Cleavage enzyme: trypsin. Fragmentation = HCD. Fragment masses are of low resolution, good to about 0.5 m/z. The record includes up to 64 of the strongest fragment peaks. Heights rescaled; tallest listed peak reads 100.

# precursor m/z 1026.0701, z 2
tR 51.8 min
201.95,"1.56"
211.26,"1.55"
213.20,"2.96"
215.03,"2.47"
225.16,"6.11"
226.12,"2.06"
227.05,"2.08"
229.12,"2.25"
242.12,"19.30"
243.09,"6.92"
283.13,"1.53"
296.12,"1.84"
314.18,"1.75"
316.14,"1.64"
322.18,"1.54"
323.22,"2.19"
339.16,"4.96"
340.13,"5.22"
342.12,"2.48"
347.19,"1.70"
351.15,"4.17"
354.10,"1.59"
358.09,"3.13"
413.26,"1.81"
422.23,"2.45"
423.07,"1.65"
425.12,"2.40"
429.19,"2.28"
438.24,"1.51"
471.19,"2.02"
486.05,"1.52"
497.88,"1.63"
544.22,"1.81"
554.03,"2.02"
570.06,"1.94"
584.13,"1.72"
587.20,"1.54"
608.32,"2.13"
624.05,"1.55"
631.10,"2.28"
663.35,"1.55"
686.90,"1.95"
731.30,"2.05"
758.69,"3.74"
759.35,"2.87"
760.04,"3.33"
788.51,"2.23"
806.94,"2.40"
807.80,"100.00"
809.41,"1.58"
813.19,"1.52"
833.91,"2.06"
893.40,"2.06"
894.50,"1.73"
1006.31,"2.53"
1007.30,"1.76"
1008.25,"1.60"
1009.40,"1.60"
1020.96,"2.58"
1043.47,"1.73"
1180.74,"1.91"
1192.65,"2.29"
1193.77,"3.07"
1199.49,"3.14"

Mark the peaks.
225.16: b2-NH3
229.12: y2-NH3
242.12: b2
339.16: b3
342.12: y3-NH3
788.51: b8
807.80: y17++
893.40: y9
1192.65: y12

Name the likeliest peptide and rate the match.
LQPVPPGVAGELYVSGAGLAR [0.99]